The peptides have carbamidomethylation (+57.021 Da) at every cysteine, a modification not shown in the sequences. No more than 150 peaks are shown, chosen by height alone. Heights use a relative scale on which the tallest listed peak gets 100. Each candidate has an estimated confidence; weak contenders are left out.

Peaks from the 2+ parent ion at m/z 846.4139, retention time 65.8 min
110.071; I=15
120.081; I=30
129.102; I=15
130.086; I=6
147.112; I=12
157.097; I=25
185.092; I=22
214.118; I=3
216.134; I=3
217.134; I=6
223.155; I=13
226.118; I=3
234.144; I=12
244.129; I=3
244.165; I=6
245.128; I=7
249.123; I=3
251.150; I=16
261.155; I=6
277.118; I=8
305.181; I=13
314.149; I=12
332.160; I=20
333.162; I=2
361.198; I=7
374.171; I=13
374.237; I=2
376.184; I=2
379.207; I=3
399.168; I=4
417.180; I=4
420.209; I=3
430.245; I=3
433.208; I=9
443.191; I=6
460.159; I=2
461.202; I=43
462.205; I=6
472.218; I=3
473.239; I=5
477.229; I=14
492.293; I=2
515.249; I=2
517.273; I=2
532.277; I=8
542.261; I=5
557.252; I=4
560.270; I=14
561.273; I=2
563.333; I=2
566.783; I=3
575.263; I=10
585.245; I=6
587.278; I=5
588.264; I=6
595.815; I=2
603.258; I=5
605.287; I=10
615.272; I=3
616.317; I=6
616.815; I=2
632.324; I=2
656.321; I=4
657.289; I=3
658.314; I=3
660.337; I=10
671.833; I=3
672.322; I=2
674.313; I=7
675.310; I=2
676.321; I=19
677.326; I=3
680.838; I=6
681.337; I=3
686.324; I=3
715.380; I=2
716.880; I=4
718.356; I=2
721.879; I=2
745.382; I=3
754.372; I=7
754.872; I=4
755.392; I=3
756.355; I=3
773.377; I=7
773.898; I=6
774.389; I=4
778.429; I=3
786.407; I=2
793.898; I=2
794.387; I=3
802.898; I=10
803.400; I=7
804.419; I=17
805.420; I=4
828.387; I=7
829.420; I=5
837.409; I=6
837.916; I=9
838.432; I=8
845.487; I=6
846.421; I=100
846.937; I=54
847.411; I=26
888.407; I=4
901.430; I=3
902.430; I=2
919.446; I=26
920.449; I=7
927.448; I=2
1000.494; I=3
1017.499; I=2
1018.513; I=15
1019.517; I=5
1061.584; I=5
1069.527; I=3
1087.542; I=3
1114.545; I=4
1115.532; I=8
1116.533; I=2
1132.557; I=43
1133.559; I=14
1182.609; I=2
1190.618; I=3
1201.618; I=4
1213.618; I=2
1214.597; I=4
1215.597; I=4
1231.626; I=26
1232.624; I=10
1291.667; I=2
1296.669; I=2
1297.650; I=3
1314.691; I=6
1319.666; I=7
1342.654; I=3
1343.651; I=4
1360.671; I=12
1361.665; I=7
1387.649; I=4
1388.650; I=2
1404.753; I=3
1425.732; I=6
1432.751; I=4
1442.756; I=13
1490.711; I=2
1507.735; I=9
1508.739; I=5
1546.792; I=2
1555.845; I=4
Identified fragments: 147.112 y1 +K, 234.144 y2 +S, 305.181 y3 +A, 420.209 y4 +D, 477.229 y5 +G, 605.287 y6 +Q, 676.321 y7 +A, 804.419 y8 +K, 919.446 y9 +D, 1018.513 y10 +V, 1132.557 y11 +N, 566.783 y11++, 1231.626 y12 +V, 616.317 y12++, 1360.671 y13 +E, 680.838 y13++, 1507.735 y14 +F, 754.372 y14++, 802.898 y15++ +P, 185.092 b2 +SP, 332.160 b3 +F, 461.202 b4 +E, 560.270 b5 +V, 674.313 b6 +N, 773.377 b7 +V, 888.407 b8 +D, 1087.542 b10 +KA, 1387.649 b13 +QGD, 129.102 y1-H2O, 130.086 y1-NH3, 216.134 y2-H2O, 587.278 y6-H2O, 588.264 y6-NH3, 658.314 y7-H2O, 786.407 y8-H2O, 901.430 y9-H2O, 1114.545 y11-H2O, 1115.532 y11-NH3, 1213.618 y12-H2O, 1214.597 y12-NH3, 1342.654 y13-H2O, 1343.651 y13-NH3, 671.833 y13-H2O++, 672.322 y13-NH3++, 1490.711 y14-NH3, 793.898 y15-H2O++, 794.387 y15-NH3++, 314.149 b3-H2O, 443.191 b4-H2O, 542.261 b5-H2O, 657.289 b6-NH3, 756.355 b7-NH3, 1069.527 b10-H2O, 157.097 a2, 433.208 a4, 532.277 a5, 745.382 a7, 837.409 precursor-H2O++, 214.118 internal VN, 217.134 internal PF-CO, 244.129 internal DK, 245.128 internal PF, 249.123 internal FE-CO, 277.118 internal FE, 374.171 internal PFE, 376.184 internal FEV, 473.239 internal PFEV, 120.081 imm F, 333.162 b3 M+1, 462.205 b4 M+1, 561.273 b5 M+1, 616.815 y12++ M+1, 675.310 b6 M+1, 677.326 y7 M+1, 681.337 y13++ M+1, 754.872 y14++ M+1, 803.400 y15++ M+1, 805.420 y8 M+1, 837.916 precursor-H2O++ M+1, 902.430 y9-H2O M+1, 920.449 y9 M+1, 1019.517 y10 M+1, 1116.533 y11-NH3 M+1, 1133.559 y11 M+1, 1215.597 y12-NH3 M+1, 1232.624 y12 M+1, 1361.665 y13 M+1, 1388.650 b13 M+1, 1508.739 y14 M+1
Possible peptides:
- SPFEVNVDKAQGDASK	99%
Modified residues: none
Calculated mass: 1690.8162 Da
Taxon: Mus musculus
Neutral mass: 1690.813 Da

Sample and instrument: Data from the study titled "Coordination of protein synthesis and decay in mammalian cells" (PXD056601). The sample originates from Mus musculus. The study asks how changes in global protein synthesis rates alter protein degradation and dilution rates in mammalian cells. It combines live-cell imaging and modelling with label-free proteomics of mouse fibroblasts (NIH/3T3) and mouse embryonic stem cells (CGR8) treated with cycloheximide or DMSO vehicle. The digestion used trypsin. MS/MS on Orbitrap Exploris 480, fragmentation by HCD.